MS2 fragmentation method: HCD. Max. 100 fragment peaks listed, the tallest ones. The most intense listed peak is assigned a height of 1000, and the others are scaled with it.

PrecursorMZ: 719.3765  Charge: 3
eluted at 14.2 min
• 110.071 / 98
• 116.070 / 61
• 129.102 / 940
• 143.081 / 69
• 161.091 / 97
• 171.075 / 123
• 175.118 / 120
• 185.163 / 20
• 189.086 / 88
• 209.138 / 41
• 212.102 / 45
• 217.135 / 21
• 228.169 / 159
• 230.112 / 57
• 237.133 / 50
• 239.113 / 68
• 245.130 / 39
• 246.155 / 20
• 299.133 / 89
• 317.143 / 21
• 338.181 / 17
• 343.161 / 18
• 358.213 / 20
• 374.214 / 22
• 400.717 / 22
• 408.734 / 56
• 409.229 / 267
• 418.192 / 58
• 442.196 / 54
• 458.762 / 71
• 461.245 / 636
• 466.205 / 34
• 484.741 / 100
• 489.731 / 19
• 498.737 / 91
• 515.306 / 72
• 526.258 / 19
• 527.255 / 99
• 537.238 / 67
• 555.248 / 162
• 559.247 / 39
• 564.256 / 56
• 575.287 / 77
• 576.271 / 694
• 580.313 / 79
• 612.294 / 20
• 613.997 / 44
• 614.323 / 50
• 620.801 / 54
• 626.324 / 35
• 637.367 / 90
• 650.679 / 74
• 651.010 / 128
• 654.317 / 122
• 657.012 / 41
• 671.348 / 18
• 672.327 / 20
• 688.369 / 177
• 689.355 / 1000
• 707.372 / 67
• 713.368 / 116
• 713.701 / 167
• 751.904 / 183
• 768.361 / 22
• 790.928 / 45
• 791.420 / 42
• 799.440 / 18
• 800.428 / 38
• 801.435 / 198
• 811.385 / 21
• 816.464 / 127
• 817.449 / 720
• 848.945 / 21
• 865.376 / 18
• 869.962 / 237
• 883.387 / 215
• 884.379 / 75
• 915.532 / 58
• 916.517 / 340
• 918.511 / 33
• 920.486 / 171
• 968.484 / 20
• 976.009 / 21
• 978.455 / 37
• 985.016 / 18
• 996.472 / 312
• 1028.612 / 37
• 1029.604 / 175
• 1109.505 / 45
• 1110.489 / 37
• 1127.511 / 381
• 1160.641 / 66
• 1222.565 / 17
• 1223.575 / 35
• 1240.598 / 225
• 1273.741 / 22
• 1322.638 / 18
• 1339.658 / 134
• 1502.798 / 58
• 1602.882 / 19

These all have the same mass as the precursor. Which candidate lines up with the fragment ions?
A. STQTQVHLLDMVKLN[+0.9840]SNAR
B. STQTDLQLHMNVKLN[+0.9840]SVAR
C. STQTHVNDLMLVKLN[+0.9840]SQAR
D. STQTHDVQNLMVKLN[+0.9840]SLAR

Best fit: C

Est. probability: 0.99
Fragment assignments:
y6: 689.355
y7: 817.449
y5: 576.271
y4: 461.245
b10: 1127.511
y8: 916.517
b9: 996.472
y7²⁺: 409.229
y15²⁺: 869.962
b11: 1240.598
b8: 883.387
y14²⁺: 801.435
y13²⁺: 751.904
y9: 1029.604
y16²⁺: 920.486
parent-NH3³⁺: 713.701
b5: 555.248
internal VK: 228.169
b12: 1339.658
b2-H2O: 171.075
b6: 654.317
y1: 175.118
parent-H2O³⁺: 713.368
a5: 527.255
immonium H: 110.071
a2: 161.091
b9²⁺: 498.737
y11²⁺: 637.367
b3-H2O: 299.133
b2: 189.086
y9²⁺: 515.306
y8²⁺: 458.762
internal TH: 239.113
b5-H2O: 537.238
y10: 1160.641
b4: 418.192
y13: 1502.798
internal TQ: 230.112
b10²⁺: 564.256
b11²⁺: 620.801
b8²⁺: 442.196
internal HV: 237.133
b10-H2O: 1109.505
internal TQ-H2O: 212.102
b14²⁺: 790.928
y16³⁺: 613.997
internal HV-CO: 209.138
y5-NH3: 559.247
internal LM: 245.130
y7-NH3: 800.428
b10-NH3: 1110.489
b9-H2O: 978.455
a6: 626.324
b11-NH3: 1223.575
internal HVND: 466.205
b7: 768.361
y7-NH3²⁺: 400.717
y3: 374.214
y17-NH3²⁺: 976.009
b3: 317.143
internal LM-CO: 217.135
y2: 246.155
b11-NH3²⁺: 612.294
y6-NH3: 672.327
internal LML: 358.213
b9-H2O²⁺: 489.731
b8-H2O: 865.376
y6-H2O: 671.348
y7-H2O: 799.440
b12-NH3: 1322.638
internal NDL: 343.161
internal THV: 338.181